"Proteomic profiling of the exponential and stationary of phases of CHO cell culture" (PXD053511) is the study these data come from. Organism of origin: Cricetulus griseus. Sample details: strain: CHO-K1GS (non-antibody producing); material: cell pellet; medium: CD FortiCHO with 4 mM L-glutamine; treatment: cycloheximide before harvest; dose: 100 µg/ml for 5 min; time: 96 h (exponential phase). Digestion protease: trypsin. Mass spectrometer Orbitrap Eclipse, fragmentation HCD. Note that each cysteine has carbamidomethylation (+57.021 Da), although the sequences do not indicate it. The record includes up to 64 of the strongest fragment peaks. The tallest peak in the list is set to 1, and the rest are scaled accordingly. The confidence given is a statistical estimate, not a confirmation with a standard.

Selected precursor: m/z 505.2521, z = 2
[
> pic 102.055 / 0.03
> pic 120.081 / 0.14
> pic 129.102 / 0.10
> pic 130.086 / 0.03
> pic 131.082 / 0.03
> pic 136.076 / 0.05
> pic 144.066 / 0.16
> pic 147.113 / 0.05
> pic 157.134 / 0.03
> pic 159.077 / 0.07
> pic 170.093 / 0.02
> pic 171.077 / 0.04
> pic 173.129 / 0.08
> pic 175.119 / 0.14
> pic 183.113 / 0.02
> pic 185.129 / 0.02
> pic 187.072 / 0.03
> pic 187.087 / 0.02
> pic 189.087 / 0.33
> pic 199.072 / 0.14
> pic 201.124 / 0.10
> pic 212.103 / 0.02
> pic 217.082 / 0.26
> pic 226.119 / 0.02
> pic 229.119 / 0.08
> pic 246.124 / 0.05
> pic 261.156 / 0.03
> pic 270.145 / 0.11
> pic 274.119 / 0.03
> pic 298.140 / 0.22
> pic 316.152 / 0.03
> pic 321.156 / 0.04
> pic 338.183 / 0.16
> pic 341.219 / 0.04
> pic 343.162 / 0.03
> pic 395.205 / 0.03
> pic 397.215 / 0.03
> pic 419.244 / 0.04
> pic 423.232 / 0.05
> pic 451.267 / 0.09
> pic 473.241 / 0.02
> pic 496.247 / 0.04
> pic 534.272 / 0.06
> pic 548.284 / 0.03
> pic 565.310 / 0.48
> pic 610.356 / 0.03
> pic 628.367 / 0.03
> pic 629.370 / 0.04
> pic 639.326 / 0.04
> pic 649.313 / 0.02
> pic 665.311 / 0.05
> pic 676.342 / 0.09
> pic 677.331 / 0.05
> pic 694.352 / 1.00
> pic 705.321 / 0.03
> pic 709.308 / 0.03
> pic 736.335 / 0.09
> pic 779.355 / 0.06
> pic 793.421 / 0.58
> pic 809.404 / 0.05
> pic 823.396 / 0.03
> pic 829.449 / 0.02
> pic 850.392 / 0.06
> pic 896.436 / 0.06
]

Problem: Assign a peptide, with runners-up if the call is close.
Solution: DTVENIYR
Confidence: 0.99

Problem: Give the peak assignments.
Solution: imm(E) (102.055); imm(Y) (136.076); internal TV-CO (173.129); y1 (175.119); internal TV-H2O (183.113); a2 (189.087); b2-H2O (199.072); internal TV (201.124); b2 (217.082); internal VE (229.119); b3-H2O (298.140); b3 (316.152); y2-NH3 (321.156); y2 (338.183); internal VEN (343.162); y6^2+ (397.215); y3 (451.267); precursor-H2O^2+ (496.247); y4-NH3 (548.284); y4 (565.310); y5-H2O (676.342); y5-NH3 (677.331); y5 (694.352); y6 (793.421)
Looks chimeric with: ASANMDLMR, 2+, precursor 504.73. Ions: b2 (159.077); y3 (419.244); y4 (534.272); y5 (665.311); y6 (779.355); y7 (850.392)